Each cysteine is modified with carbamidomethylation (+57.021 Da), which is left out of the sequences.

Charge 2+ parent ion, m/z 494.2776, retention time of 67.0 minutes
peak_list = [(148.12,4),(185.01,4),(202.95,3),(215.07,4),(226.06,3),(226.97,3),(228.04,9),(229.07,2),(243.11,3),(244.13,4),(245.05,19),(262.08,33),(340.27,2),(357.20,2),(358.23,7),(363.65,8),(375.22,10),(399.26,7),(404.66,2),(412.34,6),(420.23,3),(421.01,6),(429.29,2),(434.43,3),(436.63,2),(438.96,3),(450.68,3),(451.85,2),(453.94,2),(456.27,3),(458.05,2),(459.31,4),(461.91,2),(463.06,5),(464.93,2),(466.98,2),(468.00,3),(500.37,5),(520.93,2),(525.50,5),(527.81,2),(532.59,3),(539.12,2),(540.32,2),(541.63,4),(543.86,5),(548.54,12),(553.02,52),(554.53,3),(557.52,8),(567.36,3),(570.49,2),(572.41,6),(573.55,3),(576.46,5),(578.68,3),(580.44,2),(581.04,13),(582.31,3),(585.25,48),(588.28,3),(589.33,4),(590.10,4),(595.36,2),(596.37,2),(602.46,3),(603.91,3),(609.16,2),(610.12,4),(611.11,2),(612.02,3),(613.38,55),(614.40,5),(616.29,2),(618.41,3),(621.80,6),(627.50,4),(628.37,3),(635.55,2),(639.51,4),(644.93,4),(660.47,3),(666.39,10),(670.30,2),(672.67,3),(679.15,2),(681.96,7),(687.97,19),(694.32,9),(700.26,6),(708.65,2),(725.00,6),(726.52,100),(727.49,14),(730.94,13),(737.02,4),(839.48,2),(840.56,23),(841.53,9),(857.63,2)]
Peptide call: RIETLINE - 98%
Elemental formula: C42H74N12O15
Theoretical neutral mass: 986.5397 Da
Precursor mass error: +1.0 ppm
Protein: Large ribosomal subunit protein P2A (rpp201, P08094)
Protein positions: 38-45
Peak assignments:
148.12 → y1
262.08 → y2
375.22 → y3
589.33 → y5
399.26 → b3
500.37 → b4
613.38 → b5
726.52 → b6
840.56 → b7
244.13 → y2-H2O
245.05 → y2-NH3
357.20 → y3-H2O
358.23 → y3-NH3
595.36 → b5-H2O
596.37 → b5-NH3
614.40 → b5 M+1
727.49 → b6 M+1
841.53 → b7 M+1

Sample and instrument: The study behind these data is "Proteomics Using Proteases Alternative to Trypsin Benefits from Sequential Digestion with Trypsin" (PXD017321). Origin (species): Schizosaccharomyces pombe OY26. Note that the data were acquired on LTQ Orbitrap Elite with CID fragmentation. Fragment m/z values are accurate only to about 0.5.